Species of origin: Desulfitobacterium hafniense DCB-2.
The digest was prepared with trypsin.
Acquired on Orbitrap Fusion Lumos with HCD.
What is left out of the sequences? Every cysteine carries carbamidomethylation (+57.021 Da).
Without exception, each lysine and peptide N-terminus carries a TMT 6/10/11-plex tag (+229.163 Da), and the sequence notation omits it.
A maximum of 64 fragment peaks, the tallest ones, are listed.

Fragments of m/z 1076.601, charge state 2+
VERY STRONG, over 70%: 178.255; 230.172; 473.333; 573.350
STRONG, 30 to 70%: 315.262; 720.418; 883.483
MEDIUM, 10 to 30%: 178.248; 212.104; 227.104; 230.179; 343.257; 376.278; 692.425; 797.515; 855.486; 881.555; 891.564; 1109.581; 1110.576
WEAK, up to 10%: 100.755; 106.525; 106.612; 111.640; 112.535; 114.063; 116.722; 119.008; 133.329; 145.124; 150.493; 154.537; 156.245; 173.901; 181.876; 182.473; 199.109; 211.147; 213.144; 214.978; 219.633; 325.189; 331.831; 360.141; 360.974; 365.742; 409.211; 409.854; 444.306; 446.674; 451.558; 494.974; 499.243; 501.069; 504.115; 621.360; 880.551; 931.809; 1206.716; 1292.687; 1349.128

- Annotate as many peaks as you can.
  230.172 whole tag
473.333 y2
573.350 b3
883.483 b5
720.418 b4
315.262 a1
797.515 y5
692.425 a4
343.257 b1
1110.576 b7 iso1
376.278 y1
1109.581 b7
855.486 a5
444.306 b2
880.551 y6-CH4SO
325.189 int(PNL)

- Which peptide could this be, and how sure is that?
  ITEFYPEVM(+15.99)PNLPK - firm

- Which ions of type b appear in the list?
  b1, b2, b3, b4, b5 and b7.

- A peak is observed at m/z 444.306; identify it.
  The annotation at m/z 444.306 is b2, which stands for the first 2 residues (IT), charge 1+.

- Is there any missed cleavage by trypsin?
  None.